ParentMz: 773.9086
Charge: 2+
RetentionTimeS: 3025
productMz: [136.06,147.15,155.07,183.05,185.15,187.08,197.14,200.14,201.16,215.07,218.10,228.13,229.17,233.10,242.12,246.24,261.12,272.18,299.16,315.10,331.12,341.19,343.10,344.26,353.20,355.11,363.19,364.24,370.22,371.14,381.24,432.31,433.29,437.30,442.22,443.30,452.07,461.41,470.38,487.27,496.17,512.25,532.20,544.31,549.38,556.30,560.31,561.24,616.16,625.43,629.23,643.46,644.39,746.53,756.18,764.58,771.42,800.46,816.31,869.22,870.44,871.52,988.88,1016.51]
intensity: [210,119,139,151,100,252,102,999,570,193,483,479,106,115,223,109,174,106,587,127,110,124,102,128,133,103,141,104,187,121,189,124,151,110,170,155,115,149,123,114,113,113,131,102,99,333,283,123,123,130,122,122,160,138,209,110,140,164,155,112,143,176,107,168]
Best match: NLAAGEPYSLVTLQA, probability 99%
Modifications: none
Monoisotopic mass: 1545.8039 Da
Error: -0.8 ppm
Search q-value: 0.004
Termini: one end was not made by the enzyme
Order not shown by the fragments: N1-L2, G5-E6, P7-Y8, Q14-A15
Peaks accounted for: {"200.14": "a2+", "299.16": "b3+", "218.10": "y2+", "228.13": "b2+", "556.30": "b6+", "136.06": "Imm-Y", "370.22": "b4+", "1016.51": "b10+", "644.39": "y6+", "816.31": "b8+", "353.20": "b4-NH3+", "432.31": "y4+", "331.12": "y3+"}

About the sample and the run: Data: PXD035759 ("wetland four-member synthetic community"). Experimental condition: organism: Ruminiclostridium cellulolyticum + Desulfovibrio vulgaris + Methanospirillum hungatei + Methanosaeta concilii; strain: H10 + Hildenborough + JF-1 + GP6; material: cells (quad-culture cell pellet); medium: modified VM medium with 10 g/L cellulose. Digestion: trypsin. Acquired on LTQ Orbitrap Elite with HCD. Fragment masses are of low resolution, good to about 0.5 m/z.